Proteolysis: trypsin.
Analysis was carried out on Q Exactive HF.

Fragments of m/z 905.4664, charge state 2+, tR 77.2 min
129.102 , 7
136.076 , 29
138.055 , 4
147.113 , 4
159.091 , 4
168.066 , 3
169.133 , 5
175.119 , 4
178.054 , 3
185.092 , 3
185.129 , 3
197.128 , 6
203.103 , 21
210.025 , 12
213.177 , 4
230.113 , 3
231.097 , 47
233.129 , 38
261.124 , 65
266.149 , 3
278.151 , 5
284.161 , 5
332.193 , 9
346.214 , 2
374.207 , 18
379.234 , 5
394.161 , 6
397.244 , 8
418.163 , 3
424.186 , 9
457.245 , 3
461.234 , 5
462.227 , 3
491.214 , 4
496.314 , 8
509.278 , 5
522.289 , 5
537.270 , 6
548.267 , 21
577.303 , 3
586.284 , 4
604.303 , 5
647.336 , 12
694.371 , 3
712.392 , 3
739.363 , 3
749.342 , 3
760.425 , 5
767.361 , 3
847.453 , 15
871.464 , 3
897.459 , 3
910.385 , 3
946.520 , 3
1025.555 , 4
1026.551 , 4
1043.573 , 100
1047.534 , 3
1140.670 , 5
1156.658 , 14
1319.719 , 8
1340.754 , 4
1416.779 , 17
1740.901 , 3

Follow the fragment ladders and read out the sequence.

The precursor, m/z 905.4664 with charge state 2+, has neutral mass 1808.918 Da.

y ions in order from the C-terminus, measured from water plus a proton (19.018):
y1 147.113: +128.095 = K
y3 332.193: +185.080 = a gap, perhaps A + N, or G + Q
y4 461.234: +129.041 = E
y5 548.267: +87.033 = S
y6 647.336: +99.069 = V
y7 760.425: +113.089 = L/I
y8 847.453: +87.028 = S
y9 946.520: +99.067 = V
y10 1043.573: +97.053 = P
y11 1156.658: +113.085 = L/I
y12 1319.719: +163.061 = Y
y13 1416.779: +97.060 = P
Last y ion to MH+: 393.15 = a gap that this step does not resolve

b-ion series, N-terminus onward, starting at 1.007 (a proton):
b2 231.097: +230.090 = a gap, perhaps E + T, or M + V
b3 394.161: +163.064 = Y
b4 491.214: +97.053 = P
b6 767.361: +276.147 = a gap, perhaps L/I + Y

These steps get as far as [gap 230.090]YPYLPVSLVSE[gap 185.080]K, leaving the gaps open. Read L as L or I.

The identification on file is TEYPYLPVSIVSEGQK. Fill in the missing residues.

- TE: calculated 230.090, observed 230.090
- GQ: calculated 185.080, observed 185.080
The whole peptide comes to 1808.920 Da, against 1808.918 measured.

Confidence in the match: 0.99
Peak assignments:
y10: 1043.573
int YP: 261.124
b2: 231.097
int YP-CO: 233.129
imm(Y): 136.076
y5: 548.267
a2: 203.103
int PYL: 374.207
y13: 1416.779
y8: 847.453
y11: 1156.658
y6: 647.336
int YPY: 424.186
y3: 332.193
int LPVS: 397.244
int PVSIV: 496.314
y12: 1319.719
y1-H2O: 129.102
int YPYL: 537.270
b3: 394.161
int PV: 197.128
int PV-CO: 169.133
y7: 760.425
y10++: 522.289
y4: 461.234
int PVS: 284.161
b4: 491.214
y10-NH3: 1026.551
y10-H2O: 1025.555
y1: 147.113
int PVS-H2O: 266.149
y9: 946.520
a6: 739.363
b6: 767.361